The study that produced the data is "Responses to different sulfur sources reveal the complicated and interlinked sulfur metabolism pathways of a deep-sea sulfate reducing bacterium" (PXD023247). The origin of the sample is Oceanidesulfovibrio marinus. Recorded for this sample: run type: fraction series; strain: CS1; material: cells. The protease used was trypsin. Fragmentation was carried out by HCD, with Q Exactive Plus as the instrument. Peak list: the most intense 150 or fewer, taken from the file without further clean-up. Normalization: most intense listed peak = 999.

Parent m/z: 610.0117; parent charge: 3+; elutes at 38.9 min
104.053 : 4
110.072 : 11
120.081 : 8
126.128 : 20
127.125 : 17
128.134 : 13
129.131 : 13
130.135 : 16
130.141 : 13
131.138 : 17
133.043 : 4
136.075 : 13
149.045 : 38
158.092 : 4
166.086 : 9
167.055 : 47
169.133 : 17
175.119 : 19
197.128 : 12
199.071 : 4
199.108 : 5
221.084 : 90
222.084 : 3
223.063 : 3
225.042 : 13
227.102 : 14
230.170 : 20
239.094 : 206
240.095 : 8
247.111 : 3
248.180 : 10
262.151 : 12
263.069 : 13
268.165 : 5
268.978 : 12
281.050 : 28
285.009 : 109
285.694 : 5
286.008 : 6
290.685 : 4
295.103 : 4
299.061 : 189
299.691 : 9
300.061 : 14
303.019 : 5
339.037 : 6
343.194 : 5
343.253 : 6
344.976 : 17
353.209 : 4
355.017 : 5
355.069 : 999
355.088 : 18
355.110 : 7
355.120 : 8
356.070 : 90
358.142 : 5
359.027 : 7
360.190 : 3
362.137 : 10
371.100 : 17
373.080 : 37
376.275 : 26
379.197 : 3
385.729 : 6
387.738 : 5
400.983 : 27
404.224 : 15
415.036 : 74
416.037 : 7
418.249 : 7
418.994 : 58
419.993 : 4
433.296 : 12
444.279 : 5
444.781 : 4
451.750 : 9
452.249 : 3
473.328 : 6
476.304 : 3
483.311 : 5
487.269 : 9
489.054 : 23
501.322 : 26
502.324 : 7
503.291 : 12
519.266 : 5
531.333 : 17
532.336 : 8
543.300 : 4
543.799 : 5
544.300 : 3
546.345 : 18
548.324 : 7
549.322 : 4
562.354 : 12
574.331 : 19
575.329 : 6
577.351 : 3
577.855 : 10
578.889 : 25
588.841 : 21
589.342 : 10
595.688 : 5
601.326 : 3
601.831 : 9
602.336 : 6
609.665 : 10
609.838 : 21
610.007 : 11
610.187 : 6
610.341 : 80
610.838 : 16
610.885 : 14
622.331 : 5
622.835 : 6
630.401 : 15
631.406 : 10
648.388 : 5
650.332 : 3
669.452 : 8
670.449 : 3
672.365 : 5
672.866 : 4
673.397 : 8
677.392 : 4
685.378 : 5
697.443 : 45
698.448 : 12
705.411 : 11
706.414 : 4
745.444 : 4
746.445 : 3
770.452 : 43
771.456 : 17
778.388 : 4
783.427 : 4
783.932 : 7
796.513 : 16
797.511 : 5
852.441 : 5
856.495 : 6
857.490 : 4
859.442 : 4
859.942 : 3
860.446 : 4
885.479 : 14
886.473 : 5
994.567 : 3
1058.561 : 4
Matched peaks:
ion	m/z
Imm-M	104.05
reporter	126.13
reporter	127.13
reporter	128.13
reporter	129.13
reporter	130.14
reporter	130.14
reporter	131.14
y1-NH3	158.09
y1	175.12
whole tag	230.17
b1	343.25
y8²⁺	385.73
y4	404.22
a3	473.33
b3-H2O	483.31
b3	501.32
b3 isotope	502.32
y5	503.29
y6	574.33
y6 isotope	575.33
p³⁺	610.01
a5	669.45
a5 isotope	670.45
y7	673.40
b5	697.44
b5 isotope	698.45
y8	770.45
y8 isotope	771.46
b6	796.51
b6 isotope	797.51
y9	885.48
ID: (tmt)-LGTPVVM(ox)DPVAVGATR
Confidence in the match: 0.90
Other candidates: none close
Modifications: a TMT 6/10/11-plex tag on the N-terminus and oxidation on M7; Chemical formula: C77[13C]4H139N20[15N]O24S; Precursor mass error: +0.3 ppm; Intensity explained: 13%; Protein match: Hydroxyethylthiazole kinase (thiM, A0ABX6NDC2); Precursor neutral mass: 1827.013 Da